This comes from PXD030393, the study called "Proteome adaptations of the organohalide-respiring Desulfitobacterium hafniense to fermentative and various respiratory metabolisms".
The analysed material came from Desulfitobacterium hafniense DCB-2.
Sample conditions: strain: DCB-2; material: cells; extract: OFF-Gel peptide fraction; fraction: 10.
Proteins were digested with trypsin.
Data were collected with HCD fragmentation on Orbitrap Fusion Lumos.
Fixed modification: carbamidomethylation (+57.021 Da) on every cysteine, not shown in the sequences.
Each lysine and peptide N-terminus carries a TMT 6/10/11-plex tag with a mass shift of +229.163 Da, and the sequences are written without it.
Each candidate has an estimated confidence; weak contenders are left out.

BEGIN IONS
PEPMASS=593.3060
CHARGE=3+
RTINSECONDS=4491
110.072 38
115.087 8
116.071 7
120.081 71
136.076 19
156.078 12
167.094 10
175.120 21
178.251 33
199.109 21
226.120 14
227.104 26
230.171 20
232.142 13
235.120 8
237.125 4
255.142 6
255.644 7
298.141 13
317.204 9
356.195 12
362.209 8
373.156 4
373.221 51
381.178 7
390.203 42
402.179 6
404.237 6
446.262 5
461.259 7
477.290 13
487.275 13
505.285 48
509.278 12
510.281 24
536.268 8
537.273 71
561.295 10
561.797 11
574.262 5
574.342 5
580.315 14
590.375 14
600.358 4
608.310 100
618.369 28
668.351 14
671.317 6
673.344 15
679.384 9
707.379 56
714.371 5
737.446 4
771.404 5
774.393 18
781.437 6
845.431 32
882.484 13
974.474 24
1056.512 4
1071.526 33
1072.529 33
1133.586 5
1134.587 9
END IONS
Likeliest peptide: CFAVPEATYHPTR - 99%
Modifications: only the fixed ones | Chemical formula: C77[13C]4H121N20[15N]O22S | Precursor error: +7.9 ppm | Share of listed intensity explained: 69% | Bond coverage: 11 of 12 | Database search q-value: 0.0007 | Source protein: Molydopterin dinucleotide-binding region (Dhaf_1904, B8FQQ5)
Marked peaks:
110.072 → immonium H
120.081 → immonium F
136.076 → immonium Y
175.120 → y1
199.109 → internal PT
227.104 → internal PE
230.171 → cleaved tag
235.120 → internal HP
255.644 → y4(2+)
298.141 → internal PEA
356.195 → y3-NH3
362.209 → a1
373.221 → y3
390.203 → b1
402.179 → internal TYH
509.278 → a2
510.281 → y4
536.268 → y9(2+)
537.273 → b2
580.315 → a3
608.310 → b3
673.344 → y5
679.384 → a4
707.379 → b4
774.393 → y6
845.431 → y7
974.474 → y8
1071.526 → y9
1072.529 → y9 iso1